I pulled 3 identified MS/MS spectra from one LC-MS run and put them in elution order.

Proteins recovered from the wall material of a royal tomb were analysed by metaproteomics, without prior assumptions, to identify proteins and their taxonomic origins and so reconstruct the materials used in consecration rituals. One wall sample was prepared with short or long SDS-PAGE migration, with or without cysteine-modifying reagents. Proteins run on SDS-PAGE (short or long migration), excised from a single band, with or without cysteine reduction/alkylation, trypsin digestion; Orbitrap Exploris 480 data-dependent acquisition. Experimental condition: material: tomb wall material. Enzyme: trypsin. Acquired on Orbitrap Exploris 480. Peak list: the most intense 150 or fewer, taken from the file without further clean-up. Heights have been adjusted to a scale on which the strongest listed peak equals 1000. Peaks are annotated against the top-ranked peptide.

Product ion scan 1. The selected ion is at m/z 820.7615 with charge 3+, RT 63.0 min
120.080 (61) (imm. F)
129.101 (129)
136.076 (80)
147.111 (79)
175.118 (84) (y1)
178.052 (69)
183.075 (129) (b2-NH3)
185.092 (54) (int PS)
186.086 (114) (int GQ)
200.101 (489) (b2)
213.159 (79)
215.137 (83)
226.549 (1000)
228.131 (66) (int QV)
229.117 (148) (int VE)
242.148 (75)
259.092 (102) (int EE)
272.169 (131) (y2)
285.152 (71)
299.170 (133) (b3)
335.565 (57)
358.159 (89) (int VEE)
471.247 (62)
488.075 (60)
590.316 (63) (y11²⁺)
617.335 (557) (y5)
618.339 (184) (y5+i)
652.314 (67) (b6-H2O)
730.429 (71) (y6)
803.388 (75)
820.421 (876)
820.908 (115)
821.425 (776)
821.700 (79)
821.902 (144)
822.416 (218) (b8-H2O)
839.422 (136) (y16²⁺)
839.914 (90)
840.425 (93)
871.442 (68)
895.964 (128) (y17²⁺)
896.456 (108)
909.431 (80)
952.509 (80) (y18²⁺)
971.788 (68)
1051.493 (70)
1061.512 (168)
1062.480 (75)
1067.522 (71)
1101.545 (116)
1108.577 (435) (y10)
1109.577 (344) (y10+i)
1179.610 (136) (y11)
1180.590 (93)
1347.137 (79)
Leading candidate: AQVEEIIGQGQQAPSGHIPFTPR
Conf.: 99%
Next best: -
Backbone bonds with an ion: 11 of 22
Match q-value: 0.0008
Stretches of unproven order: A1-Q2, G8-Q12, P14-H17, P19-T21

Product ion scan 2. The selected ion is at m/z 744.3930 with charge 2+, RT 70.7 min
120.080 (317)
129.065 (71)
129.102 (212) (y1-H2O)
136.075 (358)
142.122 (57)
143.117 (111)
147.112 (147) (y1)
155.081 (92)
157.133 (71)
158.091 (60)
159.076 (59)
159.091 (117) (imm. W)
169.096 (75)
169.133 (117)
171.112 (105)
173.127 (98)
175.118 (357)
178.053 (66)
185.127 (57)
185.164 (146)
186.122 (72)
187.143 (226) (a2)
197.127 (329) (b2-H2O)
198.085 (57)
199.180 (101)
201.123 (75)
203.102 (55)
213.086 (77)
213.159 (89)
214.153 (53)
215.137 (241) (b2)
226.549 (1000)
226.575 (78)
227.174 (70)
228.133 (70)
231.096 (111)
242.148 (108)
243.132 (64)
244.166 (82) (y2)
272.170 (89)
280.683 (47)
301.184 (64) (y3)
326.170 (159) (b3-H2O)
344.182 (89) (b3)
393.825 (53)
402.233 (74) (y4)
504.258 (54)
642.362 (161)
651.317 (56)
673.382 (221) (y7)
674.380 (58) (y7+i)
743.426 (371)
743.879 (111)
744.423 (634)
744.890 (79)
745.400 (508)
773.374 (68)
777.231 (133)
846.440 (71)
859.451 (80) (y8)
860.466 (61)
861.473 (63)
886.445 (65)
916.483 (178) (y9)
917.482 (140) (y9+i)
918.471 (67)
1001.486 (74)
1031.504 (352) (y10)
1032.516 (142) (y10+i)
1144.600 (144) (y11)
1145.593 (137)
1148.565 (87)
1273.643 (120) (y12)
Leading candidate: ITEIDGWGTLTGPK
Conf.: 99%
Next best: -
Backbone bonds with an ion: 10 of 13
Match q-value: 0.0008
Stretches of unproven order: I1-T2, G8-L10

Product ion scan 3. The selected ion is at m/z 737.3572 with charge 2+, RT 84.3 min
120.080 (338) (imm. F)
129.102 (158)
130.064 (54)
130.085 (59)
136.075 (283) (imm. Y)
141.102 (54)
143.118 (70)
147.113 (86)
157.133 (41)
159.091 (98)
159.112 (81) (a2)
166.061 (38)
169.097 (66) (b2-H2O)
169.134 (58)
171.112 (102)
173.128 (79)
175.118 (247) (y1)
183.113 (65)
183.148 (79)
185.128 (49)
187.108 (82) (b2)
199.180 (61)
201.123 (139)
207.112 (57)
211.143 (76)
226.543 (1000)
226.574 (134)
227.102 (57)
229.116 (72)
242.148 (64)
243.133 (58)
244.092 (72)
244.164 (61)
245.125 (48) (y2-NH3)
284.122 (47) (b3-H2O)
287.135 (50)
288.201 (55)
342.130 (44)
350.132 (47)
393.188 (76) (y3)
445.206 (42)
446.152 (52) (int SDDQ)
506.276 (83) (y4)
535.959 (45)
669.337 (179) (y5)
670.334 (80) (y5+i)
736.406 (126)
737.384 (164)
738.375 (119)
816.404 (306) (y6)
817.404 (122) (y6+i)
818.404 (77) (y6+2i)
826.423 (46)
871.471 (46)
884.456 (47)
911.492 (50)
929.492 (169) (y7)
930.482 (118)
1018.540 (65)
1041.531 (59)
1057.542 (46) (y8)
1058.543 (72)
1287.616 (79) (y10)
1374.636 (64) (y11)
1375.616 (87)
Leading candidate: VSDDQLFYLMSR
Conf.: 99%
Next best: -
Backbone bonds with an ion: 9 of 11
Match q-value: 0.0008
Stretches of unproven order: M10-S11